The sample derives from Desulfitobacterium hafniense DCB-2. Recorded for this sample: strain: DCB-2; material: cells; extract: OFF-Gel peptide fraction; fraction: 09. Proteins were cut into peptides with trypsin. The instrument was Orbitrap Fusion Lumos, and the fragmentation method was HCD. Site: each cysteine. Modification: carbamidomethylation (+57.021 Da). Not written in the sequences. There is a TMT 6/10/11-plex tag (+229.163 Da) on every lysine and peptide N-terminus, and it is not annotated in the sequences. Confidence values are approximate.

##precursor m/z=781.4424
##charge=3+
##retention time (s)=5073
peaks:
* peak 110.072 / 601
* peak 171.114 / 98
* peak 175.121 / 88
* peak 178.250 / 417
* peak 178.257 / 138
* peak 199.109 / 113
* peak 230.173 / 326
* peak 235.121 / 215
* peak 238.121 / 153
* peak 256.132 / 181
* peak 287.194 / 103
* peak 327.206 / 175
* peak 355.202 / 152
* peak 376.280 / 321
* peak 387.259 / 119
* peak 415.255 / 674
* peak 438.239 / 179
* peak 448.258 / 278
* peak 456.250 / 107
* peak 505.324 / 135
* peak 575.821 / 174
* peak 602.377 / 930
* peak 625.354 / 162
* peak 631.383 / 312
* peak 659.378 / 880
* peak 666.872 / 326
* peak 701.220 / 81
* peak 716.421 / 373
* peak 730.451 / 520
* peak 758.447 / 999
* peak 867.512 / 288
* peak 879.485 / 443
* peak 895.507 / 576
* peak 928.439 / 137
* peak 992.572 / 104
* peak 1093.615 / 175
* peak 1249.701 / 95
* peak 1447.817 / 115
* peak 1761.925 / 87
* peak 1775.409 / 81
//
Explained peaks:
- y1, 376.28
- y2, 505.32
- y3, 602.38
- y4, 716.42
- y5, 879.49
- y6, 992.57
- y11, 1447.82
- b1, 287.19
- b2, 415.26
- b4, 659.38
- b5, 758.45
- b6, 895.51
- b6^2, 448.26
- b8, 1093.62
- b9^2, 575.82
- b10, 1249.70
- b10^2, 625.35
- b11-H2O^2, 666.87
- a2, 387.26
- a4, 631.38
- a5, 730.45
- a6, 867.51
- int(PT-CO), 171.11
- int(PT), 199.11
- int(HP), 235.12
- int(PTG-H2O), 238.12
- int(PTG), 256.13
- int(PTGV), 355.20
- int(PTGVT), 456.25
- H immonium, 110.07
- cleaved tag, 230.17
Proposed peptides:
#1 GQPFVHPTGVTIYNPEK (confidence 99%)
Calculated monoisotopic mass: 2341.2836 Da
Precursor mass error: +9.3 ppm
Backbone bonds with an ion: 14 of 16
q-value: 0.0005
Organism: Desulfitobacterium hafniense
Observed mass: 2341.305 Da
Stretches of unproven order: P3-F4, P7-T8